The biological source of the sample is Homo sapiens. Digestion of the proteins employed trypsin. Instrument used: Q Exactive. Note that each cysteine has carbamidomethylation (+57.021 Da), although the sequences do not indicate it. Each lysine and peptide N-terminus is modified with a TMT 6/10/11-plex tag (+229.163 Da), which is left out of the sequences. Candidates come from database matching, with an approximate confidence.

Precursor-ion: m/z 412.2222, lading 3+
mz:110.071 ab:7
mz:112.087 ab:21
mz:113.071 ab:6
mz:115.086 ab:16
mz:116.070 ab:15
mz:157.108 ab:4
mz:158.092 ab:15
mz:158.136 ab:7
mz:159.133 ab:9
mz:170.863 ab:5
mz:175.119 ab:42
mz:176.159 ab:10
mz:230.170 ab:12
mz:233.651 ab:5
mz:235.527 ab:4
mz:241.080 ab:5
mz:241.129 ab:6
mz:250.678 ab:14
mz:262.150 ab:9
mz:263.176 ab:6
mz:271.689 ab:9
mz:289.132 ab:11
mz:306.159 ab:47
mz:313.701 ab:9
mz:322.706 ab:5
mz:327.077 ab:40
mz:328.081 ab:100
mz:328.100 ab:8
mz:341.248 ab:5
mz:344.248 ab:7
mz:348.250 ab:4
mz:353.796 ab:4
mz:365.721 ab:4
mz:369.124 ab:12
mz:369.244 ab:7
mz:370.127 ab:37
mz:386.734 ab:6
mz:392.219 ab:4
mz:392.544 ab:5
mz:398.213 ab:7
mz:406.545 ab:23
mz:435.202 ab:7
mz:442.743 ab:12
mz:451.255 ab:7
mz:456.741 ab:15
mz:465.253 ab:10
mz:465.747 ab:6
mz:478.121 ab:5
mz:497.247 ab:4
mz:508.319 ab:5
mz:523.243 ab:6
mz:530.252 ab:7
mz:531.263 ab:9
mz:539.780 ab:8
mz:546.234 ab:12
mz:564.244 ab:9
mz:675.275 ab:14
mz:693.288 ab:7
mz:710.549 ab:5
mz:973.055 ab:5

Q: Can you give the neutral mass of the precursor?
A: First m/z − 1.00728, then × 3: 1233.645 Da.

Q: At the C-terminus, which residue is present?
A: Arginine, symbol R.

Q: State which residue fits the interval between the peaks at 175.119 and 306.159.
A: The difference is 131.040, which corresponds to methionine (M), residue mass 131.040.

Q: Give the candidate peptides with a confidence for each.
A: RREEEMR
How sure: firm, 98%

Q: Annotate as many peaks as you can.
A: 175.12 y1 | 306.16 y2 | 435.20 y3 | 564.24 y4 | 693.29 y5 | 271.69 b2++ | 465.25 b5++ | 157.11 y1-H2O | 158.09 y1-NH3 | 289.13 y2-NH3 | 546.23 y4-H2O | 675.28 y5-H2O | 263.18 b2-NH3++ | 392.22 b4-NH3++ | 456.74 b5-NH3++ | 406.55 precursor-NH3+++ | 112.09 imm. R-NH3 | 230.17 tag ion

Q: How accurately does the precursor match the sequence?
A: The calculated m/z is 412.2223, so the error is -0.3 ppm.